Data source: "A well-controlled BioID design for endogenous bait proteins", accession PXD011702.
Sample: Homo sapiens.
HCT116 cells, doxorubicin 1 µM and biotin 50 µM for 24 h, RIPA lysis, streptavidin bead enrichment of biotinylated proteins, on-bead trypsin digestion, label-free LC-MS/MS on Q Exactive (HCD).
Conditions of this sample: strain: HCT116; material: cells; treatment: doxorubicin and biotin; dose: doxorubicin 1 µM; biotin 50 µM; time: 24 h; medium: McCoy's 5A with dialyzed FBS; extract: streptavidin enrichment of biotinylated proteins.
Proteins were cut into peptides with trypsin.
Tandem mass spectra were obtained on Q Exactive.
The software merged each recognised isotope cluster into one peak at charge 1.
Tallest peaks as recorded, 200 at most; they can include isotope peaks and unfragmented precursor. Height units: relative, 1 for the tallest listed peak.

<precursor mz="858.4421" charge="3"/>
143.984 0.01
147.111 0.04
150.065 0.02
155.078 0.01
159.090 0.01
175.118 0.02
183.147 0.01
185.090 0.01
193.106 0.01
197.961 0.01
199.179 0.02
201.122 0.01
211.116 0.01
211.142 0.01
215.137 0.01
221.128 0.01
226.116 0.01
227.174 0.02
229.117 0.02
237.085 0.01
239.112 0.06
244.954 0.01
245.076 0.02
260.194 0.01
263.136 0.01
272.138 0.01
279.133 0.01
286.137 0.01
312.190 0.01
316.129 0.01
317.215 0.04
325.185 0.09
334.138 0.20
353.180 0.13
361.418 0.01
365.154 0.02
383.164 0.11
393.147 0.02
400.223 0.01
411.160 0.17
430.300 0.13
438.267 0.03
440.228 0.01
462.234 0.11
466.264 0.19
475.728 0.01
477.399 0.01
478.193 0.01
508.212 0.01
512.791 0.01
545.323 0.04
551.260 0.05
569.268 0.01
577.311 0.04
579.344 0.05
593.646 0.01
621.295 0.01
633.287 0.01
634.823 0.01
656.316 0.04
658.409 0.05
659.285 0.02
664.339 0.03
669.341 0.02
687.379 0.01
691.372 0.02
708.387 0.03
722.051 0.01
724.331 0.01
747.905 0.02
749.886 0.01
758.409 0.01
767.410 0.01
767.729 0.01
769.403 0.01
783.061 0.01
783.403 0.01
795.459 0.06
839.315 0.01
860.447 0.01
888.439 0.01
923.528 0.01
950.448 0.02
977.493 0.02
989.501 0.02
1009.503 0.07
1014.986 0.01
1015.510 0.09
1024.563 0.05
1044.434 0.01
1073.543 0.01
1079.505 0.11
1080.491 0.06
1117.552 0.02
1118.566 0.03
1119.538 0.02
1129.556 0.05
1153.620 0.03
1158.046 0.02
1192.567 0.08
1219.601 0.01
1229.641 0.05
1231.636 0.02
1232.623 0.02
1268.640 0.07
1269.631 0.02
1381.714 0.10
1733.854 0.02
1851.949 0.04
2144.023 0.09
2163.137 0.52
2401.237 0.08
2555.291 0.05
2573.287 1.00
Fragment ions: 147.111 y1 +K, 260.194 y2 +L, 317.215 y3 +G, 430.300 y4 +I, 545.323 y5 +D, 658.409 y6 +L, 795.459 y7 +H, 923.528 y8 +Q, 1024.563 y9 +T, 512.791 y9^2, 1153.620 y10 +E, 577.311 y10^2, 1268.640 y11 +D, 634.823 y11^2, 1381.714 y12 +L, 691.372 y12^2, 747.905 y13^2 +I, 1851.949 y16 +LDE, 2163.137 y19 +PLT, 2401.237 y21 +TH, 411.160 b4, 508.212 b5 +P, 621.295 b6 +L, 950.448 b9 +TLD, 475.728 b9^2, 1079.505 b10 +E, 1192.567 b11 +I, 1014.986 b18^2, 2144.023 b19 +D, 1073.543 y19-NH3^2, 393.147 b4-H2O, 383.164 a4, 2573.287 prec, 286.137 int(DIG), 312.190 int(PLT), 669.341 int(PLTLDE)
Sequence: GDTHPLTLDEILDETQHLDIGLK 99%
Mods: none | Calculated monoisotopic mass: 2572.3021 Da | Error: +0.9 ppm | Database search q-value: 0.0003 | Residues the ladder does not order: G1-D2, T3-H4, L8-D9